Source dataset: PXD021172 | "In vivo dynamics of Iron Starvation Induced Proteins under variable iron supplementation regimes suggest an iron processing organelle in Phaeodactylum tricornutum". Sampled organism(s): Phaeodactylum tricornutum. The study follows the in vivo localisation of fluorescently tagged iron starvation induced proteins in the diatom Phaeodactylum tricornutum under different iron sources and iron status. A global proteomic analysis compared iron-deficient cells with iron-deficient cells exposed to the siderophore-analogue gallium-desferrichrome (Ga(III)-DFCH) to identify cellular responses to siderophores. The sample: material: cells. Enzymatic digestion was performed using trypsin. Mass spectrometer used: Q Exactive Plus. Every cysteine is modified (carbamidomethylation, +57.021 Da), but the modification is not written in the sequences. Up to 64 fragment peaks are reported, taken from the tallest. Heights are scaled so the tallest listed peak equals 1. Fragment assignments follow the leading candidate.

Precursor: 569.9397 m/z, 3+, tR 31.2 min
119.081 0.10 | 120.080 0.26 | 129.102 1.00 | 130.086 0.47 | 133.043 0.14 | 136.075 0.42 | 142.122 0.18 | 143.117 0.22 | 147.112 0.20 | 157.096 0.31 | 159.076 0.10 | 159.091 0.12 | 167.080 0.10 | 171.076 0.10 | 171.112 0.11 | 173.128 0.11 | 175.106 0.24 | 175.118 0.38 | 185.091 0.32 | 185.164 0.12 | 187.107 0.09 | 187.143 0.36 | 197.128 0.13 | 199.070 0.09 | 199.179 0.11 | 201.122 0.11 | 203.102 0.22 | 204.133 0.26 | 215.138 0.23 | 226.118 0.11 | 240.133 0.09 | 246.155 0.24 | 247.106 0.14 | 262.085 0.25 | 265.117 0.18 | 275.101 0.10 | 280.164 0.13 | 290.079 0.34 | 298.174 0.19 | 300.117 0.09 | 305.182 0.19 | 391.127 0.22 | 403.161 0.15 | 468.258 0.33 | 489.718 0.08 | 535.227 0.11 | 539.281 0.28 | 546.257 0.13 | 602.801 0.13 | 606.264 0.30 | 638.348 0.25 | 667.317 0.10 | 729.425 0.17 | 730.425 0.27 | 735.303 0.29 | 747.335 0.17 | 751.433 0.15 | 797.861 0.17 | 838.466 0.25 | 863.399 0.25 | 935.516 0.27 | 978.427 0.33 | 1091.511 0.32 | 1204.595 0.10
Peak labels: 133.04: imm. C(cam) | 175.12: y1 | 187.14: a2 | 197.13: b2-H2O | 215.14: b2 | 246.16: y2 | 391.13: int. TCE | 403.16: int. CEI | 489.72: y8^2 | 535.23: y4 | 546.26: y9^2 | 602.80: y10^2 | 606.26: y5 | 735.30: y6 | 747.34: y12^2 | 797.86: y13^2 | 863.40: y7 | 978.43: y8 | 1091.51: y9 | 1204.60: y10
Best hit: ITCEILDKEACEAR
Reliability: 0.99
Runners-up: none
Modified residues: only the fixed ones; Error: +0.3 ppm; Cleavages seen: 11 of 13; Protein's organism: Phaeodactylum tricornutum; Residues whose order the peaks leave open: C3-E4, C11-E12